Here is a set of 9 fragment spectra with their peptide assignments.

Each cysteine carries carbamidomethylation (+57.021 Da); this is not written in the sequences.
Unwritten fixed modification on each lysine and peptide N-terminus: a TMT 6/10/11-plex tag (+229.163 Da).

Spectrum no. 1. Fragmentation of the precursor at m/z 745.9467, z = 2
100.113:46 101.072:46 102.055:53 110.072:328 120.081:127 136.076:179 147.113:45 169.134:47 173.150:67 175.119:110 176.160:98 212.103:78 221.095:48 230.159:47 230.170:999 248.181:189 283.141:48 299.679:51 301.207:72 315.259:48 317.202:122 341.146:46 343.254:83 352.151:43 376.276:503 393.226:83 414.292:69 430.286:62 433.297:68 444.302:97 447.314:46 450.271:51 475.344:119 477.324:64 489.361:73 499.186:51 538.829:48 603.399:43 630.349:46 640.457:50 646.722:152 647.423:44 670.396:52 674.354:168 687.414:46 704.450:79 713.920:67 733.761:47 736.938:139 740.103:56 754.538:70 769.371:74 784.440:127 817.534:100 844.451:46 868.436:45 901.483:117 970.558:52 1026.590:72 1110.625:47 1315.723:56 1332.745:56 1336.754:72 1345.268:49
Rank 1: SIEDLNITK, confident
Peak annotations: y1 (376.28), y2 (477.32), y4 (704.45), y5 (817.53), b1 (317.20), b2 (430.29), b4 (674.35), b6 (901.48), prec-H2O++ (736.94), imm(E) (102.06), cleaved tag (230.17)

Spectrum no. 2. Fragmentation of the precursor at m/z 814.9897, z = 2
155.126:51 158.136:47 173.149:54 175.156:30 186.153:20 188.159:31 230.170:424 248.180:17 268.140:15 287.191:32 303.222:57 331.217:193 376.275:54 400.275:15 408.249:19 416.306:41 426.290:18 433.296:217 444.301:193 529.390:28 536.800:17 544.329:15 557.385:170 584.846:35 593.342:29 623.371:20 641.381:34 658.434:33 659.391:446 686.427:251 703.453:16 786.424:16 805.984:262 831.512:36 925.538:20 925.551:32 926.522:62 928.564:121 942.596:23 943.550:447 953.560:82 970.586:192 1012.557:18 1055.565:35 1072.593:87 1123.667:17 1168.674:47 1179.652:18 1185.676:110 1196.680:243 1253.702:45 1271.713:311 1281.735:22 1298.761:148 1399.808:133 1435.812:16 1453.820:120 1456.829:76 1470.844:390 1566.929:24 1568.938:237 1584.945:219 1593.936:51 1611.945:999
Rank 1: TLLEQRPEGK, confident
Peak annotations: y1 (376.28), y2 (433.30), y4 (659.39), y5++ (408.25), y6 (943.55), y7 (1072.59), y7++ (536.80), y8 (1185.68), y8++ (593.34), y9 (1298.76), b1 (331.22), b2 (444.30), b3 (557.39), b4 (686.43), b6 (970.59), b8 (1196.68), b9 (1253.70), y3-H2O (544.33), y4-H2O (641.38), y6-H2O (925.54), y6-NH3 (926.52), y7-NH3 (1055.57), y9-NH3 (1281.74), b2-H2O (426.29), b6-NH3 (953.56), b8-NH3 (1179.65), a1 (303.22), a2 (416.31), a3 (529.39), a4 (658.43), a6 (942.60), prec-H2O++ (805.98), cleaved tag (230.17)

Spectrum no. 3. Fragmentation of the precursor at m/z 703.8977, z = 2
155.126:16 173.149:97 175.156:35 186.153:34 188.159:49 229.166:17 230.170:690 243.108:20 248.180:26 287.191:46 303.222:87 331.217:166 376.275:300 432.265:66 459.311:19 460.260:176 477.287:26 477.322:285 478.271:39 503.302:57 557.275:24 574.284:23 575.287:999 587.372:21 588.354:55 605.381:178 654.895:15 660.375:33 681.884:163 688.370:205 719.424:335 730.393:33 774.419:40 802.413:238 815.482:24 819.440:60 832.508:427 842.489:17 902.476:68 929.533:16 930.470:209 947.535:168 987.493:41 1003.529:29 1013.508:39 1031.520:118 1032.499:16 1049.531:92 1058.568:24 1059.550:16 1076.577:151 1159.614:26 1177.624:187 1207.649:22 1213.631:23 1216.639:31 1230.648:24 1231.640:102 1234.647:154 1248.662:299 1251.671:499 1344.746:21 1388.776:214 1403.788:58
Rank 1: TEDINQTK, confident
Peak annotations: y1 (376.28), y2 (477.32), y3 (605.38), y4 (719.42), y5 (832.51), y6 (947.54), y7 (1076.58), b1 (331.22), b2 (460.26), b3 (575.29), b4 (688.37), b5 (802.41), b6 (930.47), b7 (1031.52), y2-H2O (459.31), y3-H2O (587.37), y3-NH3 (588.35), y5-NH3 (815.48), y7-H2O (1058.57), y7-NH3 (1059.55), b3-H2O (557.28), b7-H2O (1013.51), a1 (303.22), a2 (432.27), a4 (660.38), a5 (774.42), a6 (902.48), a7 (1003.53), int NQ (243.11), cleaved tag (230.17)

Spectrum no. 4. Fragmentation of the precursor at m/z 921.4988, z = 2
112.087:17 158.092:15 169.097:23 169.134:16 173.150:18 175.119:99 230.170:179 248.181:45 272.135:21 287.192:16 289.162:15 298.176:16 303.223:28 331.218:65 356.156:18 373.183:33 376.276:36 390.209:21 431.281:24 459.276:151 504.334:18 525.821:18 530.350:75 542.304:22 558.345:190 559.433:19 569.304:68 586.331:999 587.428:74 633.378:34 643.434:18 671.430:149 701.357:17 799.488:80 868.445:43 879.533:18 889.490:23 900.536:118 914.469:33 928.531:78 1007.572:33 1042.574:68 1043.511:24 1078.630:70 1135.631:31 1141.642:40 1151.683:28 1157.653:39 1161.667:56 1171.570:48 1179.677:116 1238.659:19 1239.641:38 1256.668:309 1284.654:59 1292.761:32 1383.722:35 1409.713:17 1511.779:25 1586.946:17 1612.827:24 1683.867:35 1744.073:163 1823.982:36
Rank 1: TQVIQENVDPVTNR, confident
Peak annotations: y1 (175.12), y2 (289.16), y3 (390.21), y5 (586.33), y6 (701.36), y8 (914.47), y9 (1043.51), y10 (1171.57), y11 (1284.65), y12 (1383.72), y13 (1511.78), b1 (331.22), b2 (459.28), b3 (558.35), b4 (671.43), b5 (799.49), b6 (928.53), b7 (1042.57), b8 (1141.64), b9 (1256.67), y1-NH3 (158.09), y2-NH3 (272.14), y3-NH3 (373.18), y5-NH3 (569.30), b9-H2O (1238.66), b9-NH3 (1239.64), a1 (303.22), a2 (431.28), a3 (530.35), a4 (643.43), a6 (900.54), int PVT (298.18), imm(R-NH3) (112.09), cleaved tag (230.17)

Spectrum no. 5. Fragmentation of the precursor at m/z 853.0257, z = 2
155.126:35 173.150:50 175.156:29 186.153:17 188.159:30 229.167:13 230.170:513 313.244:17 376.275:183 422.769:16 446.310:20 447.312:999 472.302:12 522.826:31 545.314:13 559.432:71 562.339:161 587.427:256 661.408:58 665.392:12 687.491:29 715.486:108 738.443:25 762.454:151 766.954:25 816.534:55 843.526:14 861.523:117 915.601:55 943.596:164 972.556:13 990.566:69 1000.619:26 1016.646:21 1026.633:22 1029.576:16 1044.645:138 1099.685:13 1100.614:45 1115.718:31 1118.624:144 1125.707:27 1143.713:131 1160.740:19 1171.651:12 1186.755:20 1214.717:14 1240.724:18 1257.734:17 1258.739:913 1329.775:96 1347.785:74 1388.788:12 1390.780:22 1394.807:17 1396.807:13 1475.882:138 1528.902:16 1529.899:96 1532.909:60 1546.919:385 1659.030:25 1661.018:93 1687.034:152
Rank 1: KQEVTVDAK, confident
Peak annotations: y1 (376.28), y2 (447.31), y3 (562.34), y4 (661.41), y5 (762.45), y6 (861.52), y7 (990.57), y8 (1118.62), b1 (587.43), b2 (715.49), b4 (943.60), b4++ (472.30), b5 (1044.65), b5++ (522.83), b6 (1143.71), b7 (1258.74), b8 (1329.78), b8++ (665.39), y3-NH3 (545.31), y7-H2O (972.56), y8-H2O (1100.61), b5-H2O (1026.63), b6-H2O (1125.71), b7-H2O (1240.72), a1 (559.43), a2 (687.49), a3 (816.53), a4 (915.60), a5 (1016.65), a6 (1115.72), cleaved tag (230.17)

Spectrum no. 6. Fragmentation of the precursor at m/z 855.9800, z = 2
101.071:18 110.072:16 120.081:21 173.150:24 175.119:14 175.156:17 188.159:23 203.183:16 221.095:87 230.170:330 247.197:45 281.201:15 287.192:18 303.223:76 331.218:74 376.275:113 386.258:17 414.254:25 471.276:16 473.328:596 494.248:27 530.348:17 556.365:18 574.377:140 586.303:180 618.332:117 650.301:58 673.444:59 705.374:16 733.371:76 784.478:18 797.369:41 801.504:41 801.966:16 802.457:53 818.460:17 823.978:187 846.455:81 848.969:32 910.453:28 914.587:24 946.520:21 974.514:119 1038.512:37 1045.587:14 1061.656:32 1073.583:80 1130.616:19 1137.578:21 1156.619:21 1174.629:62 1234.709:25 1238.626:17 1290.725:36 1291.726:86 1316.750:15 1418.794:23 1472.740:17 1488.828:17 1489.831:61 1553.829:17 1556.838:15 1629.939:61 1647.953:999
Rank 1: TM(ox)GDFLQVTPK, confident
Peak annotations: y1 (376.28), y2 (473.33), y3 (574.38), y4 (673.44), y5 (801.50), y6 (914.59), y7 (1061.66), b1 (331.22), b4 (650.30), b5 (797.37), b6 (910.45), b7 (1038.51), b8 (1137.58), b9 (1238.63), y3-H2O (556.37), y5-NH3 (784.48), b2-CH4SO (414.25), b3-CH4SO (471.28), b4-CH4SO (586.30), b5-CH4SO (733.37), b6-CH4SO (846.46), b7-CH4SO (974.51), b8-CH4SO (1073.58), b9-CH4SO (1174.63), a1 (303.22), prec-CH4SO++ (823.98), imm(Q) (101.07), imm(F) (120.08), cleaved tag (230.17)

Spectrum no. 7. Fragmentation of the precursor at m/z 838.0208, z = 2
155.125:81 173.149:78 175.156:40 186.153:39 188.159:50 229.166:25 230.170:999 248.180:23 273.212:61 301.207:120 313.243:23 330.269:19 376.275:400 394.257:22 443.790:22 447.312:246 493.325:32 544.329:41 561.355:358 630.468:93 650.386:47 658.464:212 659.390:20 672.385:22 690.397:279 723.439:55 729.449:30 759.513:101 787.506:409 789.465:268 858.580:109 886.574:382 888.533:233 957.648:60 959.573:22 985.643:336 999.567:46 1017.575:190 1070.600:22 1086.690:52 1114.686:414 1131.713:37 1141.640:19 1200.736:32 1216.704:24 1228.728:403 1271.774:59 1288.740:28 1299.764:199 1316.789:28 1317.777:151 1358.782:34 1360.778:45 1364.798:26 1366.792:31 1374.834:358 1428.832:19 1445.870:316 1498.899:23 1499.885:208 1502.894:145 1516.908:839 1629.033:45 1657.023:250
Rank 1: AKEVVENAK, confident
Peak annotations: y1 (376.28), y2 (447.31), y3 (561.36), y4 (690.40), y5 (789.47), y6 (888.53), y7 (1017.58), y8 (1374.83), b1 (301.21), b2 (658.46), b3 (787.51), b4 (886.57), b4++ (443.79), b5 (985.64), b5++ (493.33), b6 (1114.69), b7 (1228.73), b8 (1299.76), b8++ (650.39), y3-NH3 (544.33), y4-H2O (672.39), y7-H2O (999.57), a1 (273.21), a2 (630.47), a3 (759.51), a4 (858.58), a5 (957.65), a6 (1086.69), a7 (1200.74), a8 (1271.77), cleaved tag (230.17)

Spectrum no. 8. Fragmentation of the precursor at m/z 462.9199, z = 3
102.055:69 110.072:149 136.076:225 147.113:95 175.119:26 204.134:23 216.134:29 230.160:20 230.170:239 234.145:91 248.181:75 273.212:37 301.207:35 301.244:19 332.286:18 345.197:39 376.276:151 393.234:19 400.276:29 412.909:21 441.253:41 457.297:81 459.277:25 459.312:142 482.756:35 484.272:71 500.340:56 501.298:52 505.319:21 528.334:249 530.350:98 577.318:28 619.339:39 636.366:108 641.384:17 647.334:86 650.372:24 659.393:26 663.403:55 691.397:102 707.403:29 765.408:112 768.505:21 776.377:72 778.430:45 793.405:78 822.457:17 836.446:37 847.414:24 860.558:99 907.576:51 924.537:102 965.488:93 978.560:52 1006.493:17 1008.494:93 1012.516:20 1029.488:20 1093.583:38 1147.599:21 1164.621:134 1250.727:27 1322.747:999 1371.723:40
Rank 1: DRYEAM(ox)K, confident
Peak annotations: y1 (376.28), b1 (345.20), b2 (501.30), b4 (793.41), y2-CH4SO (459.31), y3-CH4SO (530.35), y3-NH3 (577.32), y4-CH4SO (659.39), y5-CH4SO (822.46), y6-CH4SO (978.56), b2-NH3 (484.27), b3-NH3 (647.33), b4-NH3 (776.38), b5-NH3 (847.41), a3 (636.37), a4 (765.41), imm(E) (102.06), imm(Y) (136.08), cleaved tag (230.17)

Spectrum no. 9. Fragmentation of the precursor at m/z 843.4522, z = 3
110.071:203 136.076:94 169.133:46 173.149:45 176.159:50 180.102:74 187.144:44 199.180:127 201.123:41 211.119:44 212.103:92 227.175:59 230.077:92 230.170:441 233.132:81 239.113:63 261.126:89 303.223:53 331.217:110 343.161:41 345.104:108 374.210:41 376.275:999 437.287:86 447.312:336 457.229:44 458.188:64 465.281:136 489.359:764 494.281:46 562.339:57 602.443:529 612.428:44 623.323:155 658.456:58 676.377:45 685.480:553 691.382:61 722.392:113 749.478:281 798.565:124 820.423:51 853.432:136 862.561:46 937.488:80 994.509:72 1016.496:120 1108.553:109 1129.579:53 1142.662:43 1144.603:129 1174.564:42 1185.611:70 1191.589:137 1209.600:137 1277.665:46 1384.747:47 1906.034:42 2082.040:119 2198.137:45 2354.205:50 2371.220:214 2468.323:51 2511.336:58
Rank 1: TYEVMYIVRPNIEEDAK, confident
Peak annotations: y1 (376.28), y2 (447.31), y3 (562.34), y4 (691.38), y5 (820.42), y8 (1144.60), y14 (1906.03), y16 (2198.14), b1 (331.22), b2 (494.28), b3 (623.32), b4 (722.39), b5 (853.43), b6 (1016.50), b7 (1129.58), b9 (1384.75), b15 (2082.04), a1 (303.22), imm(Y) (136.08), cleaved tag (230.17)

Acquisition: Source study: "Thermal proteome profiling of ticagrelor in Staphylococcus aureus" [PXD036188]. The sample was taken from Staphylococcus aureus. Two-dimensional thermal proteome profiling (temperature and ticagrelor concentration) was used to find proteins whose stability or abundance changes when Staphylococcus aureus lysate or live cells are exposed to the antiplatelet drug ticagrelor. This was part of a study of drug combinations in Gram-positive bacteria, where ticagrelor synergised with cationic antibiotics. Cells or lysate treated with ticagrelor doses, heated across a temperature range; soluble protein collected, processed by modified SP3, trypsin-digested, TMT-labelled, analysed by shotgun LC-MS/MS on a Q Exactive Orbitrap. Digestion was done with trypsin. Mass spectrometer used: Q Exactive.